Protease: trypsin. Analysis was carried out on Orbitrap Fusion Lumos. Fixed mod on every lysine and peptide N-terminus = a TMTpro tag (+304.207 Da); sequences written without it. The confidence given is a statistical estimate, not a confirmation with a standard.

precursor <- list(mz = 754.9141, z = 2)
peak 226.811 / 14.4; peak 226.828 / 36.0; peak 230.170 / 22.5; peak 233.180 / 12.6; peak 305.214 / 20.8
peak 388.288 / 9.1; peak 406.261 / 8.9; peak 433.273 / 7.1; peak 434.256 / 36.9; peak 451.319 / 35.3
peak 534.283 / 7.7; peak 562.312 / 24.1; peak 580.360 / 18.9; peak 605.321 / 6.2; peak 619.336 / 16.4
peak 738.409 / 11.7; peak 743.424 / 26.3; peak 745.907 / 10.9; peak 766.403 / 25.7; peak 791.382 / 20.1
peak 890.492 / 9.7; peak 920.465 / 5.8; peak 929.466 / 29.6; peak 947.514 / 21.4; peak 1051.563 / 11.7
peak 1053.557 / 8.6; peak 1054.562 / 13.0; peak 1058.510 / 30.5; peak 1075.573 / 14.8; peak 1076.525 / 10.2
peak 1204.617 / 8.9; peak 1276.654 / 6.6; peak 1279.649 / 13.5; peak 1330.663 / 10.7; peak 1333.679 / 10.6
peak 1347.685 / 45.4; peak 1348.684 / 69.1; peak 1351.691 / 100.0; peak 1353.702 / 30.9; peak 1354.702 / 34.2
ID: EQGFYEK (prob. 99%)
Calculated monoisotopic mass: 1507.8168 Da
Mass error: -2.1 ppm
Bond coverage: 6 of 6
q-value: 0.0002
Precursor neutral mass: 1507.814 Da
Order not shown by the fragments: none
Peak annotations:
peak 226.811 / 14.4 "unassigned"; peak 226.828 / 36.0 "unassigned"; peak 230.170 / 22.5 "unassigned"; peak 233.180 / 12.6 "unassigned"; peak 305.214 / 20.8 "intact tag"
peak 388.288 / 9.1 "unassigned"; peak 406.261 / 8.9 "a1"; peak 433.273 / 7.1 "unassigned"; peak 434.256 / 36.9 "b1"; peak 451.319 / 35.3 "y1"
peak 534.283 / 7.7 "unassigned"; peak 562.312 / 24.1 "b2"; peak 580.360 / 18.9 "y2"; peak 605.321 / 6.2 "unassigned"; peak 619.336 / 16.4 "b3"
peak 738.409 / 11.7 "a4"; peak 743.424 / 26.3 "y3"; peak 745.907 / 10.9 "p-H2O(2+)"; peak 766.403 / 25.7 "b4"; peak 791.382 / 20.1 "unassigned"
peak 890.492 / 9.7 "y4"; peak 920.465 / 5.8 "unassigned"; peak 929.466 / 29.6 "b5"; peak 947.514 / 21.4 "y5"; peak 1051.563 / 11.7 "unassigned"
peak 1053.557 / 8.6 "unassigned"; peak 1054.562 / 13.0 "unassigned"; peak 1058.510 / 30.5 "b6"; peak 1075.573 / 14.8 "y6"; peak 1076.525 / 10.2 "unassigned"
peak 1204.617 / 8.9 "unassigned"; peak 1276.654 / 6.6 "unassigned"; peak 1279.649 / 13.5 "unassigned"; peak 1330.663 / 10.7 "unassigned"; peak 1333.679 / 10.6 "unassigned"
peak 1347.685 / 45.4 "unassigned"; peak 1348.684 / 69.1 "unassigned"; peak 1351.691 / 100.0 "unassigned"; peak 1353.702 / 30.9 "unassigned"; peak 1354.702 / 34.2 "unassigned"